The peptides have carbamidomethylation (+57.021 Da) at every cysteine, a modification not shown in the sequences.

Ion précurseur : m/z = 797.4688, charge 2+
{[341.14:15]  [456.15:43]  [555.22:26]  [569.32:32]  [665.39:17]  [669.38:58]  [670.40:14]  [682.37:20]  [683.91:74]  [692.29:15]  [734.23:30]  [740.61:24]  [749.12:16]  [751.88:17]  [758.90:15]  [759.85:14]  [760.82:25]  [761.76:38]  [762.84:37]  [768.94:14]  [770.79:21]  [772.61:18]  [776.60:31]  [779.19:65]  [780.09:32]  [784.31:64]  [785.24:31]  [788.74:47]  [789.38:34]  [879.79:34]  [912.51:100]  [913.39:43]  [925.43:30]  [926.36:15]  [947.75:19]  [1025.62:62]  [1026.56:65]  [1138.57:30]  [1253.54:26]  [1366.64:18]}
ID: NILDIIKDNPALVR
Posterior probability: 0.99
Modifications: none; Elemental formula: C71H124N20O21; Precursor error: -1.2 ppm; Bonds covered: 9 of 13; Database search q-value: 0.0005; Source protein: Uncharacterized protein (PMACD_LOCUS5459, A0A821QV38); Protein positions: 315-328; Observed mass: 1592.923 Da
Ion assignments: y8 = 912.51, y12^2 = 683.91, y7 = 784.31, y9 = 1025.62, y6 = 669.38, p-18^2 = 788.74, b4 = 456.15, y8 iso1 = 913.39, p-17^2 = 789.38, b5 = 569.32, y7 iso1 = 785.24, b8 = 925.43, y10 = 1138.57, y5 = 555.22, y11 = 1253.54, y13^2 = 740.61, b6 = 682.37, y12 = 1366.64, b6-17 = 665.39, b3 = 341.14, b8 iso1 = 926.36, y6 iso1 = 670.40

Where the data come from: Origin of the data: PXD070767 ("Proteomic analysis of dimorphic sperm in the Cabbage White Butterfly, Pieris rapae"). The sample material stems from Pieris rapae rapae. The study characterizes the sperm proteome of the Cabbage White butterfly, comparing fertilizing eupyrene sperm with anucleate apyrene sperm. Sperm morphs were separated by panning from wild-caught adult males, pooled three males per biological replicate (six per morph), and analyzed label-free with technical replicates. Proteolysis: trypsin. For these measurements the instrument was Orbitrap Fusion Lumos and fragmentation was done by CID. MS2 resolution: low (0.5 m/z tolerance).